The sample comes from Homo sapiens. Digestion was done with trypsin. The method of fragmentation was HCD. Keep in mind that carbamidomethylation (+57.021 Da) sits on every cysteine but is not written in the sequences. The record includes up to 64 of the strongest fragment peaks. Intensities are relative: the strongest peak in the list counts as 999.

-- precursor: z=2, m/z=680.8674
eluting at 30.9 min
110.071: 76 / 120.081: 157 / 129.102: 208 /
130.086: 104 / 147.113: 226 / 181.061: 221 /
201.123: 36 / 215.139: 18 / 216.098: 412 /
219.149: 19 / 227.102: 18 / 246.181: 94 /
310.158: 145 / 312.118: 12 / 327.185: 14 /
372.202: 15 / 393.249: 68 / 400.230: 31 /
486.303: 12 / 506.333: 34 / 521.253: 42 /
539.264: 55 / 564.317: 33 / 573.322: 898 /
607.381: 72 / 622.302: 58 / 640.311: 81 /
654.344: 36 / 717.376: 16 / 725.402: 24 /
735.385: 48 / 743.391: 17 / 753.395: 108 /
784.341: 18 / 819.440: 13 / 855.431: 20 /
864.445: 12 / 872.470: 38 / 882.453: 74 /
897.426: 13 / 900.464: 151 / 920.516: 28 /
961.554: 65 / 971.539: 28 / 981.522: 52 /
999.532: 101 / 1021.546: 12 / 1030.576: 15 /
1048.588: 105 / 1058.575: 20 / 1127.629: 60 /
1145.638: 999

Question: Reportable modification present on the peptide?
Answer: Yes. Present: biotinylation on K5.

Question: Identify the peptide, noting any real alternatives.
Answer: SQPSK(bio)TLFVK, 90%

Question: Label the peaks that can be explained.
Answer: {"147.11": "y1", "246.18": "y2", "393.25": "y3", "506.33": "y4", "607.38": "y5", "961.55": "y6", "1048.59": "y7", "1145.64": "y8", "573.32": "y8++", "216.10": "b2", "129.10": "y1-H2O", "130.09": "y1-NH3", "1030.58": "y7-H2O", "1127.63": "y8-H2O", "564.32": "y8-H2O++", "215.14": "int. TL", "521.25": "int. PSK(bio)-H2O", "539.26": "int. PSK(bio)", "640.31": "int. PSK(bio)T", "753.40": "int. PSK(bio)TL", "900.46": "int. PSK(bio)TLF", "120.08": "imm F"}

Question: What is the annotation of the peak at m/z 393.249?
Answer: The identity of the m/z 393.249 peak is y3: the last 3 residues (FVK), charge 1+.